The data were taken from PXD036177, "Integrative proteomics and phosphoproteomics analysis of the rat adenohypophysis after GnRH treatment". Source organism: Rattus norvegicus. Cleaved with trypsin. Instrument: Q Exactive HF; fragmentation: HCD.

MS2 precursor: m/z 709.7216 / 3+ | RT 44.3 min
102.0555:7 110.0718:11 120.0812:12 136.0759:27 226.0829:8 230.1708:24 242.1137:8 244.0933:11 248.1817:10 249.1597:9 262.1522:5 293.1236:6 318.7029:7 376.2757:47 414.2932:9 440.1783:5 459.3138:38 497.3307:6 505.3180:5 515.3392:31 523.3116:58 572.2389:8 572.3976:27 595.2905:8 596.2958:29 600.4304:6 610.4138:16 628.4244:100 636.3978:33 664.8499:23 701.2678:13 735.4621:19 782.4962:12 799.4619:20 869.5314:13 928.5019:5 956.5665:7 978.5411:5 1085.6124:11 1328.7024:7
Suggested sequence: [+229.1629]-ALTLPGSSENEYIM[+15.9949]K[+229.1629] - confident, 99%
Theoretical neutral mass: 2126.1335 Da
Intensity explained: 79%
Backbone bonds with an ion: 12 of 14
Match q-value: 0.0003
Protein match: Exportin-2 (Cse1l, A0ABK0L107)
Species: Rattus norvegicus
Precursor neutral mass: 2126.143 Da
Residues whose order the peaks leave open: A1-L2, P5-G6
Ion assignments:
376.2757 → y1
523.3116 → y2
636.3978 → y3
318.7029 → y3^2
799.4619 → y4
928.5019 → y5
414.2932 → b2
515.3392 → b3
628.4244 → b4
782.4962 → b6
869.5314 → b7
956.5665 → b8
1085.6124 → b9
1328.7024 → b11
459.3138 → y2-CH4SO
572.3976 → y3-CH4SO
735.4621 → y4-CH4SO
497.3307 → b3-H2O
610.4138 → b4-H2O
600.4304 → a4
226.0829 → internal EN-H2O
242.1137 → internal PGS
244.0933 → internal EN
102.0555 → E immonium
136.0759 → Y immonium
230.1708 → tag ion